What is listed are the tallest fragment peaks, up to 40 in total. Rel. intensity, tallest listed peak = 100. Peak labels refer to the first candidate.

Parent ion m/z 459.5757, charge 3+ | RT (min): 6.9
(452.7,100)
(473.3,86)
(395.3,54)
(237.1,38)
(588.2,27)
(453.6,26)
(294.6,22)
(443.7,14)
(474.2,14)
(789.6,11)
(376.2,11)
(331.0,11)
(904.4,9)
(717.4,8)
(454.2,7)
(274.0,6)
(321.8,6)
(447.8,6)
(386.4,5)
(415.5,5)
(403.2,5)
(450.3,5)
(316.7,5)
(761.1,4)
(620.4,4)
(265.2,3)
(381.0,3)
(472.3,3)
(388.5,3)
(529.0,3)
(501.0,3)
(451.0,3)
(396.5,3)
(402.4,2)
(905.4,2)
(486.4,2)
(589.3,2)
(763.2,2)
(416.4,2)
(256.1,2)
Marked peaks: 237.1 (y2^2); 274.0 (b6^2); 294.6 (y3^2); 331.0 (b7^2); 376.2 (y1); 395.3 (b8^2); 403.2 (b4); 443.7 (b9-H2O^2); 450.3 (y6-H2O^2); 452.7 (b9^2); 473.3 (y2); 474.2 (y2 iso1); 588.2 (y3); 589.3 (y3 iso1); 620.4 (y10^2); 717.4 (y4); 904.4 (b9); 905.4 (b9 iso1)
Best hit: HGAHGSLEDPK(+229.16)
Assignment confidence: 99%
Modified residues: a TMT 6/10/11-plex tag on K11
Theoretical neutral mass: 1375.7047 Da
Bond coverage: 7 of 10
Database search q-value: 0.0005
From protein: Ubiquitin-associated domain-containing protein 1 (Ubac1, Q8VDI7)
Location: 46-56
Organism: Mus musculus
Precursor neutral mass: 1375.705 Da
Order taken from the database: G2-H4, G5-S6

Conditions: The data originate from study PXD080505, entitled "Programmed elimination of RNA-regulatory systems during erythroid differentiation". Organisms in this study: Homo sapiens and Mus musculus. The study asks how the CTLH (GID) ubiquitin ligase complex, directed by YPEL5, eliminates RNA-regulatory proteins during late erythropoiesis. These runs are the 12 basic reversed-phase fractions of one TMT-multiplexed proteomics experiment on sorted blood reticulocytes, apparently comparing mice deficient in UBE2H or MAEA (CTLH pathway components) with controls. The sample: material: sorted blood reticulocytes; method: TMT multiplexed, SPS-MS3 with FAIMS; fraction: BPRP fraction 04. Proteins were subjected to digestion with trypsin. Tandem mass spectra were obtained by CID. Low-resolution MS/MS; allow 0.5 m/z on fragment masses.